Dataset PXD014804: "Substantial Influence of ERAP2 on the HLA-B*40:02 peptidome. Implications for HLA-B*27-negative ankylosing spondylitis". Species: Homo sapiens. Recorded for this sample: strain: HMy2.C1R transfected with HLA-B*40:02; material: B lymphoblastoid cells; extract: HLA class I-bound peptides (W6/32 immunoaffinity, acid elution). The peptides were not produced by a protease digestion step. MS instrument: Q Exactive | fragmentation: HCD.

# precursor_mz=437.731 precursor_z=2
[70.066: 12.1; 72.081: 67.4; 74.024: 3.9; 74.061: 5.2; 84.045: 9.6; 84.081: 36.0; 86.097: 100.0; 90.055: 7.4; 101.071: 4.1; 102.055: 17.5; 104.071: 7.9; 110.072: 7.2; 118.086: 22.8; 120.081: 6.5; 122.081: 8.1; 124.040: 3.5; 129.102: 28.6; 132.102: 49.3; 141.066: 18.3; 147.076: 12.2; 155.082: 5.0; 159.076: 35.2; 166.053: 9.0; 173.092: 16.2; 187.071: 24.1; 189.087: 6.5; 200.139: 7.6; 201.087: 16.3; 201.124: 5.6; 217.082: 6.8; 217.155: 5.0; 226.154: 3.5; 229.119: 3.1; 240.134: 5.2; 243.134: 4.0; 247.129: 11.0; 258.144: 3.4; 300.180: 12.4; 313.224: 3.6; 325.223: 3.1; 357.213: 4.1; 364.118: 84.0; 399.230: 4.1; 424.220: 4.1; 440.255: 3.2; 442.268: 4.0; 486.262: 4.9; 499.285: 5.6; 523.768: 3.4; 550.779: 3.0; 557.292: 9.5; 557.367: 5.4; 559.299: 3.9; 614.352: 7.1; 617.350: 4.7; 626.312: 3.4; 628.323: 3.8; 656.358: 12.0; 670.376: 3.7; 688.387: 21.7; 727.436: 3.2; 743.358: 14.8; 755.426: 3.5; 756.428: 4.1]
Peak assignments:
mz,ion
132.102,y1 +L
247.129,y2 +D
617.350,y5 +KIE
688.387,y6 +A
187.071,b2 +GE
499.285,b5 +AKI
743.358,b7 +ED
229.119,y2-H2O
670.376,y6-H2O
159.076,a2
313.224,AKI internal
442.268,EAKI internal
84.045,immonium E-H2O
84.081,immonium K-NH3
86.097,immonium L/I
102.055,immonium E
Peptide call: GEAKIEDL
Chance of being right: 0.99
Runners-up: none found
Modified residues: none
Elemental formula: C37H63N9O15
Stretches of unproven order: G1-E2, K4-I5